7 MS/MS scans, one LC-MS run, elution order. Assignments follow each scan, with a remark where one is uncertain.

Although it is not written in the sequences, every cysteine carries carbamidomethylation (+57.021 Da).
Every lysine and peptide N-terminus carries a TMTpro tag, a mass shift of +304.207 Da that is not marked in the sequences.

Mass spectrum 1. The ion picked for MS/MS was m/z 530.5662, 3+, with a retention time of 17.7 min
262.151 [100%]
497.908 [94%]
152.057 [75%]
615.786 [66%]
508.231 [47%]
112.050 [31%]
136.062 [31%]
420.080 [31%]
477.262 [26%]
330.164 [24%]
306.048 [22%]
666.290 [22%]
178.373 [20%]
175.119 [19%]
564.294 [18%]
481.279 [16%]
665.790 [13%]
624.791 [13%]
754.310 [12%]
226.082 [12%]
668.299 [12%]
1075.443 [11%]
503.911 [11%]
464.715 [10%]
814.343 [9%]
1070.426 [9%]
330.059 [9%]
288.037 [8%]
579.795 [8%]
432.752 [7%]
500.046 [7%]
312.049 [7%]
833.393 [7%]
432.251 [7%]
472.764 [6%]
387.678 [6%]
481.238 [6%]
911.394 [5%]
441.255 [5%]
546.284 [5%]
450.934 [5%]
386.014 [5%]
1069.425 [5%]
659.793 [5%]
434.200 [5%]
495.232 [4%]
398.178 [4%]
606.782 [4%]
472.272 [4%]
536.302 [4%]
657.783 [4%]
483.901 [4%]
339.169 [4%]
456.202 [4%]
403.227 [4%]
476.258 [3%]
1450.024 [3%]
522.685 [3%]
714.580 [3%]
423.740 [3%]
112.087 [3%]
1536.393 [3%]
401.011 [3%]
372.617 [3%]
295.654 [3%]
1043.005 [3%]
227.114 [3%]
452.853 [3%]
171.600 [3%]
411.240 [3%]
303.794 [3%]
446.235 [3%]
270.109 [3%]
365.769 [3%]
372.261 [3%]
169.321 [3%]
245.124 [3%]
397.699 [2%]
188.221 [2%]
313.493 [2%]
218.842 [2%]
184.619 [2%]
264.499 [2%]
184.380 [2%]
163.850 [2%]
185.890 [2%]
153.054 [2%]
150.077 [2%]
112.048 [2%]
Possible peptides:
- GDSPGDS(+79.97)RGDSR (confident, 99%)
Calculated mass: 1588.6803 Da
Peaks accounted for:
175.119  y1
262.151  y2
434.200  y4
295.654  y5++
477.262  b2
564.294  b3
833.393  b6
245.124  y2-NH3
330.164  y6-H3PO4++
387.678  y7-H3PO4++
464.715  y9-H3PO4++
508.231  y10-H3PO4++
546.284  b3-H2O
615.786  b10-H3PO4++
536.302  a3
497.908  precursor-H3PO4+++
270.109  PGD internal
112.087  R-NH3 immonium

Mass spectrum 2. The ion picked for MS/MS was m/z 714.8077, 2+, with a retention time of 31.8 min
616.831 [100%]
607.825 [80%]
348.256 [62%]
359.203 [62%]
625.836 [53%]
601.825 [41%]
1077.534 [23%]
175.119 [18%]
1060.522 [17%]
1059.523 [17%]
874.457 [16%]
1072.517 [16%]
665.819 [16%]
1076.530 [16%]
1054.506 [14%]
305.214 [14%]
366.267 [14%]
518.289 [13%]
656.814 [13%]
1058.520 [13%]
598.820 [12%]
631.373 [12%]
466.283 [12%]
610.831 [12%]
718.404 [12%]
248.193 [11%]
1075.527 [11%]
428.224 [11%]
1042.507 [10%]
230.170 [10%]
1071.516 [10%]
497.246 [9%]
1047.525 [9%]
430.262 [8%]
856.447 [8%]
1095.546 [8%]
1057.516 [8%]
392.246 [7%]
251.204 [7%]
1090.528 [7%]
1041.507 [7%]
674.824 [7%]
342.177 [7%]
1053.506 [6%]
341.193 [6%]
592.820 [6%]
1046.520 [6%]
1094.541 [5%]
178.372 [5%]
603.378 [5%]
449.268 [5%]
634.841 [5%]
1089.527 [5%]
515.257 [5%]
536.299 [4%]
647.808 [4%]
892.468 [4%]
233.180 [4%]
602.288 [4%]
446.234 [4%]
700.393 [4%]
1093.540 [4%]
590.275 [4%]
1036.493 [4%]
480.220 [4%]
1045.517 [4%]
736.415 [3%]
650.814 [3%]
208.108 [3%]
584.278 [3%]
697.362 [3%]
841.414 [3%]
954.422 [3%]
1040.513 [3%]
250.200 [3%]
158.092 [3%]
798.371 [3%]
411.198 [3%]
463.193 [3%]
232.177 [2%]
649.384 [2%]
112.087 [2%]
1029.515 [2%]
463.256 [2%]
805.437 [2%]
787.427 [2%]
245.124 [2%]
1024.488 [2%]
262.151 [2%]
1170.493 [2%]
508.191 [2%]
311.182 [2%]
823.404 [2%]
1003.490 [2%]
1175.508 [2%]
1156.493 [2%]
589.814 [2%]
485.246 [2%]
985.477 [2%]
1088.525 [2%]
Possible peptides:
- SGS(+79.97)ISSS(+79.97)PSR (possible, 55%)
- SGSIS(+79.97)SS(+79.97)PSR (unlikely, 35%)
Localization is not certain.
Source protein: Delta(14)-sterol reductase LBR (Lbr, Q3U9G9)
Peaks accounted for for the leading candidate:
175.119  y1
262.151  y2
359.203  y3
392.246  b1
449.268  b2
158.092  y1-NH3
245.124  y2-NH3
341.193  y3-H2O
342.177  y3-NH3
428.224  y4-H3PO4
508.191  y4-H2O
515.257  y5-H3PO4
602.288  y6-H3PO4
518.289  b3-H3PO4
631.373  b4-H3PO4
718.404  b5-H3PO4
798.371  b5-H2O
805.437  b6-H3PO4
665.819  precursor-H3PO4++
112.087  R-NH3 immonium
305.214  cleaved tag

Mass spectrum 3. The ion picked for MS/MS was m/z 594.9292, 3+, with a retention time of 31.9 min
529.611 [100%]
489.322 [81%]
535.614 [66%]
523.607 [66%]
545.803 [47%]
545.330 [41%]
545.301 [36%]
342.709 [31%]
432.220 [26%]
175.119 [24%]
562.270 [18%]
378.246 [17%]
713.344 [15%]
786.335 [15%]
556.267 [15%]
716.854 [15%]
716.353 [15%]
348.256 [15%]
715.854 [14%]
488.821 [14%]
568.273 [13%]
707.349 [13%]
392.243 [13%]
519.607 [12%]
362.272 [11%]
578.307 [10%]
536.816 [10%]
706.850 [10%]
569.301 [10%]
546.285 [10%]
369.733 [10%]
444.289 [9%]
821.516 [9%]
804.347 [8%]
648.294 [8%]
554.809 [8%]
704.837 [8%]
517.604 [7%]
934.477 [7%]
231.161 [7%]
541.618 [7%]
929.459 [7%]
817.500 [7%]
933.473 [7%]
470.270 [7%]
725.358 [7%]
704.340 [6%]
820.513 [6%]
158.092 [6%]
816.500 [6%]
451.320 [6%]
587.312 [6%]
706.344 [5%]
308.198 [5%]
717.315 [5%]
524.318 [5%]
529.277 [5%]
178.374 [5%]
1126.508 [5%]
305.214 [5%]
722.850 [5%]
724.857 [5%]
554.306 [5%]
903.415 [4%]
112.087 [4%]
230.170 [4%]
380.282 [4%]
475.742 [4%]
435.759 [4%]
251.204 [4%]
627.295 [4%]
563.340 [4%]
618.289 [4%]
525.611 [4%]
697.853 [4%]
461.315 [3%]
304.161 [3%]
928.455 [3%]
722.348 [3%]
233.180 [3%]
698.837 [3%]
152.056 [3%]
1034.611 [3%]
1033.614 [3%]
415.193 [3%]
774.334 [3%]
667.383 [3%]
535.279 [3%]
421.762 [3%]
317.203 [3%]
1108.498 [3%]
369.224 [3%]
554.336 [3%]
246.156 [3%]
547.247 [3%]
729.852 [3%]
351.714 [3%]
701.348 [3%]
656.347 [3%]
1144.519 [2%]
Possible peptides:
- RPGS(+79.97)VSS(+79.97)TDQER (likely, 70%)
- RPGS(+79.97)VS(+79.97)STDQER (unlikely, 25%)
Localization is not certain.
Source protein: Probable E3 ubiquitin-protein ligase IRF2BPL (Irf2bpl, Q8K3X4)
Peaks accounted for for the leading candidate:
175.119  y1
304.161  y2
432.220  y3
547.247  y4
648.294  y5
461.315  b1
231.161  b1++
308.198  b3++
158.092  y1-NH3
415.193  y3-NH3
717.315  y6-H3PO4
804.347  y7-H3PO4
903.415  y8-H3PO4
342.709  b4-H3PO4++
392.243  b5-H3PO4++
435.759  b6-H3PO4++
475.742  b6-H2O++
627.295  b9-H3PO4++
562.270  precursor-H3PO4+++
112.087  R-NH3 immonium
305.214  cleaved tag

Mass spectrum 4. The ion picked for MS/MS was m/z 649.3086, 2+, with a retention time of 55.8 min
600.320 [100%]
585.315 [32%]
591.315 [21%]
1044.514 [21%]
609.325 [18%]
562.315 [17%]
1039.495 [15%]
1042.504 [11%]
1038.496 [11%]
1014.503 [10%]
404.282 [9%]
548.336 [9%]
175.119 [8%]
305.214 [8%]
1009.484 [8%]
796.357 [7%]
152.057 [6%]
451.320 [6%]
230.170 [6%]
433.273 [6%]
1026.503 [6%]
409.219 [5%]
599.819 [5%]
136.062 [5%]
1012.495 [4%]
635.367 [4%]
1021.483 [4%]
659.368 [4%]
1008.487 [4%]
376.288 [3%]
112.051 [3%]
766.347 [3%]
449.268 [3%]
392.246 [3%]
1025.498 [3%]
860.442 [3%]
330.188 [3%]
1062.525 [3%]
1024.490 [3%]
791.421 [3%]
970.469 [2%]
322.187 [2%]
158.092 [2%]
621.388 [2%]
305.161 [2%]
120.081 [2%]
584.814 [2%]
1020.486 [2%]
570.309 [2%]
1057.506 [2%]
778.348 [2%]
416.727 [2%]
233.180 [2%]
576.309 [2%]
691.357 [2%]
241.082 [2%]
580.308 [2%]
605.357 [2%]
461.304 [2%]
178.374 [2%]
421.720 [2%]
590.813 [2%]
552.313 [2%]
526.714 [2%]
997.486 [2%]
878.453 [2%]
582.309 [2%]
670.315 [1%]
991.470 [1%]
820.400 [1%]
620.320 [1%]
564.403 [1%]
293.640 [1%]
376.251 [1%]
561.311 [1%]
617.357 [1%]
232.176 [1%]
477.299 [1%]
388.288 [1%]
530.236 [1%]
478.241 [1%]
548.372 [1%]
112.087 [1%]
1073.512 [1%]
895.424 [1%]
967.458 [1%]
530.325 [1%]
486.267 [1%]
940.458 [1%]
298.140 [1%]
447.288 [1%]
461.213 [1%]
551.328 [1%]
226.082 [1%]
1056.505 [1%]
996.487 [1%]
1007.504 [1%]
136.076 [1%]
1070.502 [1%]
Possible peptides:
- VGSSSS(+79.97)SFR (likely, 80%)
- VGSSS(+79.97)SSFR (unlikely, 10%)
Localization is not certain.
Source protein: Keratin, type II cytoskeletal 8 (Krt8, P11679)
Peaks accounted for for the leading candidate:
175.119  y1
322.187  y2
409.219  y3
404.282  b1
461.304  b2
548.336  b3
635.367  b4
158.092  y1-NH3
305.161  y2-NH3
478.241  y4-H3PO4
796.357  y8-H3PO4
530.325  b3-H2O
617.357  b4-H2O
791.421  b6-H3PO4
878.453  b7-H3PO4
376.288  a1
600.320  precursor-H3PO4++
112.087  R-NH3 immonium
120.081  F immonium
305.214  cleaved tag

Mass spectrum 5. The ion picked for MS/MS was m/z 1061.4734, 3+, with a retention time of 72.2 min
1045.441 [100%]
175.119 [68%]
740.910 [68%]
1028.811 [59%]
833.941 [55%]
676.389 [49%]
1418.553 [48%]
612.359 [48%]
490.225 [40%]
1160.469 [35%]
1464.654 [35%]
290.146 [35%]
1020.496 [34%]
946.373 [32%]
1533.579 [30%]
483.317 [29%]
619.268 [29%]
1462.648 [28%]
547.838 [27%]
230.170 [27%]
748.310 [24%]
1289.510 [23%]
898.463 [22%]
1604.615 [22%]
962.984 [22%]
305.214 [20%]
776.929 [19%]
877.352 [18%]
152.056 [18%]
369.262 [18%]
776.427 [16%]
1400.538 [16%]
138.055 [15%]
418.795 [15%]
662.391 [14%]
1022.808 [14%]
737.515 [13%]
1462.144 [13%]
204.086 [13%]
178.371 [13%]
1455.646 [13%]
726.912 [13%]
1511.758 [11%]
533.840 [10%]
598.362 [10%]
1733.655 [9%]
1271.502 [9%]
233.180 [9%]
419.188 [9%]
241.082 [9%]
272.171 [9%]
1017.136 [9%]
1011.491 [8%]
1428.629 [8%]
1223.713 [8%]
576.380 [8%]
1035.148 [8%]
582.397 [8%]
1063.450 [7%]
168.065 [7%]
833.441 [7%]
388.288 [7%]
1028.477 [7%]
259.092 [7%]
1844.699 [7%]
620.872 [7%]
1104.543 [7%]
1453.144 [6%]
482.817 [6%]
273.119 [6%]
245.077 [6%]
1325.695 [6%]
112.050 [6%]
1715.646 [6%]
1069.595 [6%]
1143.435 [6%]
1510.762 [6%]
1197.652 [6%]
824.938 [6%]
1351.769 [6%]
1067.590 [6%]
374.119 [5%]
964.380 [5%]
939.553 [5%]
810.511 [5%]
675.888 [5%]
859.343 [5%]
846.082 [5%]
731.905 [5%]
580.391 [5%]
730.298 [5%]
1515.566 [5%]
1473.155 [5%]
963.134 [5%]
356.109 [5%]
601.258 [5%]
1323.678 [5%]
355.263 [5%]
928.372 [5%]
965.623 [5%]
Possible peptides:
- KVEEEQEADEEDVS(+79.97)EEEAEDR (confident, 99%)
Calculated mass: 3181.3957 Da | Source protein: Thioredoxin-related transmembrane protein 1 (Tmx1, Q8VBT0)
Peaks accounted for:
175.119  y1
290.146  y2
419.188  y3
490.225  y4
619.268  y5
748.310  y6
877.352  y7
737.515  b1
369.262  b1++
418.795  b2++
965.623  b3
483.317  b3++
547.838  b4++
1223.713  b5
612.359  b5++
1351.769  b6
676.389  b6++
740.910  b7++
776.427  b8++
833.941  b9++
898.463  b10++
962.984  b11++
1020.496  b12++
273.119  y2-NH3
601.258  y5-H2O
730.298  y6-H2O
859.343  y7-H2O
946.373  y8-H3PO4
1045.441  y9-H3PO4
1160.469  y10-H3PO4
1289.510  y11-H3PO4
1418.553  y12-H3PO4
1533.579  y13-H3PO4
1604.615  y14-H3PO4
1733.655  y15-H3PO4
731.905  b7-H2O++
824.938  b9-H2O++
1011.491  b12-H2O++
1104.543  b14-H3PO4++
1028.811  precursor-H3PO4+++
241.082  EE-H2O internal
245.077  DE internal
259.092  EE internal
356.109  DEE-H2O internal
374.119  DEE internal
305.214  cleaved tag
776.929  b8++ M+1

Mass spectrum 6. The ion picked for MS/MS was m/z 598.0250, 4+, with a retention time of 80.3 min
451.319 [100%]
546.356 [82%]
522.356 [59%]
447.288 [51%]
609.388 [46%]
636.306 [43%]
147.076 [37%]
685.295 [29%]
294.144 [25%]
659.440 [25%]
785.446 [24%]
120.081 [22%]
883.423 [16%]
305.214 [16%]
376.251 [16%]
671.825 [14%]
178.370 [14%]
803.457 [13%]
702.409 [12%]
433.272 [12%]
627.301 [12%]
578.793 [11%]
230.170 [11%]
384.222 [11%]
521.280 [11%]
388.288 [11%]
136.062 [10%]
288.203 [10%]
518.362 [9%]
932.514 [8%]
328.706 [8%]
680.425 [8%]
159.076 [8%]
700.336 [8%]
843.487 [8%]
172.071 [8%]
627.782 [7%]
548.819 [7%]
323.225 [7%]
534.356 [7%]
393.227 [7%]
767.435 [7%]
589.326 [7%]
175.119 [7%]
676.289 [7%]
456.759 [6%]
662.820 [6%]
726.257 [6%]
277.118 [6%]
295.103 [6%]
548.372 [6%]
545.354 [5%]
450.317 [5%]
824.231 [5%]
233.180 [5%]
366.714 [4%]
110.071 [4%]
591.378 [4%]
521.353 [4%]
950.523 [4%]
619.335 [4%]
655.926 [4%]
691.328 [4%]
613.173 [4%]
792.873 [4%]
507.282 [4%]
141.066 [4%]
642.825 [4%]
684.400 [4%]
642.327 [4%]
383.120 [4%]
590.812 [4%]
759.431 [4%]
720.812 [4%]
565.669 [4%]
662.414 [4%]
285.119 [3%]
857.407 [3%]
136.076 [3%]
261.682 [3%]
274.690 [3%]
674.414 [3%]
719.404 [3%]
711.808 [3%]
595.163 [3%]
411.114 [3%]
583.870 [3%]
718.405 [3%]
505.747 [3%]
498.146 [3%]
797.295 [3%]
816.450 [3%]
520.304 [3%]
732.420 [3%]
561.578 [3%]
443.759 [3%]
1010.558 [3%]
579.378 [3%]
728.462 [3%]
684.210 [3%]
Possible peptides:
- AAVLS(+79.97)DS(+79.97)EDDAGNASAK (confident, 99%)
Calculated mass: 2388.0744 Da | Source protein: Protein IWS1 homolog (Iws1, Q8C1D8)
Peaks accounted for:
451.319  y1
522.356  y2
261.682  y2++
609.388  y3
680.425  y4
376.251  b1
447.288  b2
546.356  b3
659.440  b4
591.378  y3-H2O
662.414  y4-H2O
728.462  b5-H3PO4
843.487  b6-H3PO4
518.362  a3
305.214  cleaved tag

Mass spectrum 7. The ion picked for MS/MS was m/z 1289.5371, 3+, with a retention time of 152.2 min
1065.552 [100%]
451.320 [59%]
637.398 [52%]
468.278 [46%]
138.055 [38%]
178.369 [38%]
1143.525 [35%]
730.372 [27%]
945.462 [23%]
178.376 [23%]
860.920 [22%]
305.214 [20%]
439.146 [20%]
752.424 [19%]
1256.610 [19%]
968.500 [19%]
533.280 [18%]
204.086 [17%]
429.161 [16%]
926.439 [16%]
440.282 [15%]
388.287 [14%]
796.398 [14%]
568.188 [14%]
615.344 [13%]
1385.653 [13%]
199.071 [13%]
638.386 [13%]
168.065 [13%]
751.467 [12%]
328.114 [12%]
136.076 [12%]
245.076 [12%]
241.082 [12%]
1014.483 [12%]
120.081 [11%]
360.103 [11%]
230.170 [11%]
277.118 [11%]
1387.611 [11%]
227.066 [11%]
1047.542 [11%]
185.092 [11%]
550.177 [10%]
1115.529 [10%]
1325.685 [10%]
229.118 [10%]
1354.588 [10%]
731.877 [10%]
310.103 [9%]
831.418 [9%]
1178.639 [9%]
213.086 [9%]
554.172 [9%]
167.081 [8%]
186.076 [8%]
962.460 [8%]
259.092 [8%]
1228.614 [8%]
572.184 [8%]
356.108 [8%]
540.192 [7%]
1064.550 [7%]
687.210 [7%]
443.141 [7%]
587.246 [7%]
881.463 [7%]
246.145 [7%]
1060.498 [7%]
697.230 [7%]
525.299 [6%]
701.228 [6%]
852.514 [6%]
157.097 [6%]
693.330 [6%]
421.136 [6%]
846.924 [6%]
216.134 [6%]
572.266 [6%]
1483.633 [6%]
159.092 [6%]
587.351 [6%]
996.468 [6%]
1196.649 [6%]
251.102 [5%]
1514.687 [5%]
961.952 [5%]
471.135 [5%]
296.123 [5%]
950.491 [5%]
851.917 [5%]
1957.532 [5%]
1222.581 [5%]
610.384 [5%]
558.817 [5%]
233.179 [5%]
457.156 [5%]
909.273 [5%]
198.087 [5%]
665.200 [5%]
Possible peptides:
- YFDTNS(+79.97)EIEEES(+79.97)EEDEDYIPSEDWK (likely, 65%)
- YFDTNS(+79.97)EIEEESEEDEDY(+79.97)IPSEDWK (unlikely, 35%)
Localization is not certain.
Source protein: Mesoderm induction early response protein 1 (Mier1, Q5UAK0)
Peaks accounted for for the leading candidate:
451.320  y1
637.398  y2
752.424  y3
881.463  y4
968.500  y5
1065.552  y6
533.280  y6++
1178.639  y7
468.278  b1
615.344  b2
730.372  b3
831.418  b4
945.462  b5
1354.588  b8
1483.633  b9
950.491  y5-H2O
1047.542  y6-H2O
1014.483  b6-H3PO4
1143.525  b7-H3PO4
1256.610  b8-H3PO4
1385.653  b9-H3PO4
1514.687  b10-H3PO4
440.282  a1
587.351  a2
157.097  PS-CO internal
167.081  PS-H2O internal
185.092  PS internal
227.066  ED-H2O internal
241.082  EE-H2O internal
245.076  ED internal
259.092  EE internal
360.103  DED internal
429.161  PSED internal
120.081  F immonium
136.076  Y immonium
159.092  W immonium
305.214  cleaved tag

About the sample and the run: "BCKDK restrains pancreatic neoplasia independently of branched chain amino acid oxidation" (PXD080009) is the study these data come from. In terms of species, the sample is from Mus musculus. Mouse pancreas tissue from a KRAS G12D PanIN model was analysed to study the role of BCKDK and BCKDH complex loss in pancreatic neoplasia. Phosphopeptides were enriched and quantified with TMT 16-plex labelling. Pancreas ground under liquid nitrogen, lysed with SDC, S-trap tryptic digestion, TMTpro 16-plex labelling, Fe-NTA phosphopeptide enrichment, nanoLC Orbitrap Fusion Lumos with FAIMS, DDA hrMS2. Sample details: material: pancreas tissue; extract: phosphopeptide enrichment (Fe-NTA). The digesting enzyme was trypsin. MS/MS on Orbitrap Fusion Lumos, fragmentation by HCD.